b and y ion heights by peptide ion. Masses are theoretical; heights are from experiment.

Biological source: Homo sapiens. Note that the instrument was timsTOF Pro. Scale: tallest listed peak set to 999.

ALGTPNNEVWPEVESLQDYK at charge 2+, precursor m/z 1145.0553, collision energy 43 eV
753.378; 397 <y_6>
797.379; 976 <b_8>
896.447; 999 <b_9>
1207.584; 636 <y_10>
1393.663; 488 <y_11>

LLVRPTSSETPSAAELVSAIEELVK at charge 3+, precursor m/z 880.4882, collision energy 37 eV
246.181; 842 <y_2>
482.345; 509 <b_4>
488.308; 300 <y_4>
542.803; 692 <b_10++>
550.832; 725 <y_10++>
591.330; 640 <b_11++>
617.350; 810 <y_5>
634.846; 653 <b_12++>
670.364; 705 <b_13++>
680.445; 503 <b_6>
705.883; 633 <b_14++>
730.435; 418 <y_6>
767.477; 255 <b_7>
770.404; 999 <b_15++>
778.432; 771 <y_15++>
801.472; 908 <y_7>
826.946; 640 <b_16++>
828.956; 633 <y_16++>
854.509; 287 <b_8>
876.481; 392 <b_17++>
888.504; 659 <y_8>
919.997; 509 <b_18++>
983.552; 359 <b_9>
987.572; 398 <y_9>
1012.057; 444 <b_20++>
1084.600; 797 <b_10>
1100.656; 666 <y_10>
1229.699; 405 <y_11>
1300.736; 503 <y_12>
1339.722; 150 <b_13>

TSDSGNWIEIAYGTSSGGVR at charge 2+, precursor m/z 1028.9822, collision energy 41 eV
331.209; 659 <y_3>
720.363; 755 <y_8>
748.290; 786 <b_7>
861.374; 606 <b_8>
883.427; 425 <y_9>
954.464; 393 <y_10>
990.416; 999 <b_9>
1196.591; 531 <y_12>

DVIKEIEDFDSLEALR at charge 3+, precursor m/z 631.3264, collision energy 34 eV
359.240; 999 <y_3>
471.743; 655 <b_8++>
488.283; 365 <y_4>
585.324; 301 <b_5>
601.367; 580 <y_5>
688.399; 559 <y_6>
698.408; 521 <b_6>
782.896; 398 <y_13++>
803.426; 414 <y_7>
827.451; 424 <b_7>
839.438; 166 <y_14++>
942.478; 290 <b_8>
950.494; 398 <y_8>
1204.573; 269 <b_10>

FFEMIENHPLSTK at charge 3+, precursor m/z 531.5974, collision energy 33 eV
248.160; 676 <y_2>
335.193; 999 <y_3>
448.277; 266 <y_4>
545.329; 961 <y_5>
723.358; 647 <y_12++>
796.431; 457 <y_7>
925.474; 523 <y_8>
1038.558; 809 <y_9>
1169.598; 409 <y_10>

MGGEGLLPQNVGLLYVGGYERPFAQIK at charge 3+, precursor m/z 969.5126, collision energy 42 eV
246.091; 676 <b_3>
375.133; 431 <b_4>
388.255; 407 <y_3>
432.155; 54 <b_5>
545.239; 281 <b_6>
658.323; 347 <b_7>
703.414; 539 <y_6>
764.401; 425 <y_13++>
859.515; 413 <y_7>
877.485; 311 <y_15++>
883.434; 299 <b_9>
1012.552; 353 <y_18++>
1076.581; 616 <y_19++>
1096.546; 383 <b_11>
1125.108; 999 <y_20++>
1181.650; 670 <y_21++>
1208.642; 395 <y_10>
1238.192; 108 <y_22++>
1265.664; 209 <y_11>
1379.735; 78 <b_14>

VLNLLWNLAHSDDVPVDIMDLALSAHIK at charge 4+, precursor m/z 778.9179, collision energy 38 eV
327.203; 439 <b_3>
397.256; 136 <y_3>
426.769; 502 <y_8++>
440.287; 403 <b_4>
553.371; 335 <b_5>
555.325; 408 <y_5>
668.409; 204 <y_6>
739.446; 319 <y_7>
739.450; 309 <b_6>
761.919; 999 <y_14++>
852.530; 194 <y_8>
967.557; 120 <y_9>
1038.525; 47 <y_19++>
1074.044; 534 <y_20++>
1098.598; 555 <y_10>
1211.682; 330 <y_11>
1425.777; 52 <y_13>

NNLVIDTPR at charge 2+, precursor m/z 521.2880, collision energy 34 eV
272.172; 733 <y_2>
342.177; 201 <b_3>
373.219; 935 <y_3>
488.246; 604 <y_4>
601.330; 999 <y_5>
700.399; 564 <y_6>
813.483; 419 <y_7>

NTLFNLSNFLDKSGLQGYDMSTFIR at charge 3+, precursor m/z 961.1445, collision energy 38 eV
288.203; 442 <y_2>
329.182; 755 <b_3>
476.250; 343 <b_4>
609.285; 694 <y_10++>
776.394; 709 <b_14++>
832.936; 999 <b_15++>
859.414; 739 <y_15++>
896.965; 297 <b_16++>
1032.482; 374 <y_8>
1090.028; 709 <y_19++>
1203.592; 496 <y_21++>
1277.126; 595 <y_22++>
1474.699; 465 <y_13>
1664.864; 557 <b_15>